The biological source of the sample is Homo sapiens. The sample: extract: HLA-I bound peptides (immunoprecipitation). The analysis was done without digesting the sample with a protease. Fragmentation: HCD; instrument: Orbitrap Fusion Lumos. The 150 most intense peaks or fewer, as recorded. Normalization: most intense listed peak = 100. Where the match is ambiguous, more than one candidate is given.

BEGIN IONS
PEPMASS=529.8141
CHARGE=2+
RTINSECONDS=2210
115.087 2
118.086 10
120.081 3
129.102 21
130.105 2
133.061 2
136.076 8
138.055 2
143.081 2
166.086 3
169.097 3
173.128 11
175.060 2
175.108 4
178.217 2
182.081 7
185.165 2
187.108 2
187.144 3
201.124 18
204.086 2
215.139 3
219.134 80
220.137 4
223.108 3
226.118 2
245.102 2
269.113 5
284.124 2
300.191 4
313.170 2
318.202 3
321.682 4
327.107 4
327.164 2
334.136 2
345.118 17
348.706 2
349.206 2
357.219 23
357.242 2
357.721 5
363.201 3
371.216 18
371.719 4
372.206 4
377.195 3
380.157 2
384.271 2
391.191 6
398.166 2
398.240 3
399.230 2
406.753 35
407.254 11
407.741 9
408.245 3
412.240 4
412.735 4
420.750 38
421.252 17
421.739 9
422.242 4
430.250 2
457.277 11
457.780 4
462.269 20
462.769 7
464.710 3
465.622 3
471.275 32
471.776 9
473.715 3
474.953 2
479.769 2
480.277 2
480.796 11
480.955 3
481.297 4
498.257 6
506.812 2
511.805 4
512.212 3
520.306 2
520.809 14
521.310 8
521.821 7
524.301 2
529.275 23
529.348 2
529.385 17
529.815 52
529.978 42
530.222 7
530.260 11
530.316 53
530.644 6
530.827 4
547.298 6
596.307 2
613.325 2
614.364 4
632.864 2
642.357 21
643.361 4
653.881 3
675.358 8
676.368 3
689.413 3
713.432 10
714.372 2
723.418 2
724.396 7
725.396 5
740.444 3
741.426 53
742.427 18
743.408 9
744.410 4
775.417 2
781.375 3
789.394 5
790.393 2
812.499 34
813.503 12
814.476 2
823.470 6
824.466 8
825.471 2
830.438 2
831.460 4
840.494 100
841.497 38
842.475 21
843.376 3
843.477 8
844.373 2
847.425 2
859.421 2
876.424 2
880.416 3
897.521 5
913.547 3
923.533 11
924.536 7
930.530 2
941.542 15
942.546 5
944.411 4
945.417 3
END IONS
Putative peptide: KVREEVVTV (confidence 0.99)
PTMs: none
Formula: C46H83N13O15
Theoretical neutral mass: 1057.6132 Da
Error: +0.5 ppm
Share of listed intensity explained: 54%
Backbone bonds with an ion: 7 of 8
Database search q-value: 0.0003
From protein: Fibronectin (FN1, P02751)
Location: 2273-2281
Protein's organism: Homo sapiens
Measured neutral mass: 1057.614 Da
Order not shown by the fragments: none
Explained peaks: 118.086 [y1], 201.124 [y2-H2O], 219.134 [y2], 220.137 [y2+i], 300.191 [y3-H2O], 313.170 [b5-NH3²⁺], 318.202 [y3], 321.682 [b5²⁺], 371.216 [b6²⁺], 371.719 [b6²⁺+i], 384.271 [b3], 412.240 [b7-NH3²⁺], 420.750 [b7²⁺], 421.252 [b7²⁺+i], 462.269 [b8-H2O²⁺], 462.769 [b8-H2O²⁺+i], 471.275 [b8²⁺], 471.776 [b8²⁺+i], 520.809 [precursor-H2O²⁺], 521.310 [precursor-H2O²⁺+i], 529.815 [precursor²⁺], 614.364 [a5], 642.357 [b5], 643.361 [b5+i], 675.358 [y6], 676.368 [y6+i], 713.432 [a6], 723.418 [b6-H2O], 724.396 [b6-NH3], 725.396 [b6-NH3+i], 741.426 [b6], 742.427 [b6+i], 812.499 [a7], 813.503 [a7+i], 823.470 [b7-NH3], 831.460 [y7], 840.494 [b7], 841.497 [b7+i], 913.547 [a8], 923.533 [b8-H2O], 924.536 [b8-H2O+i], 930.530 [y8], 941.542 [b8], 942.546 [b8+i]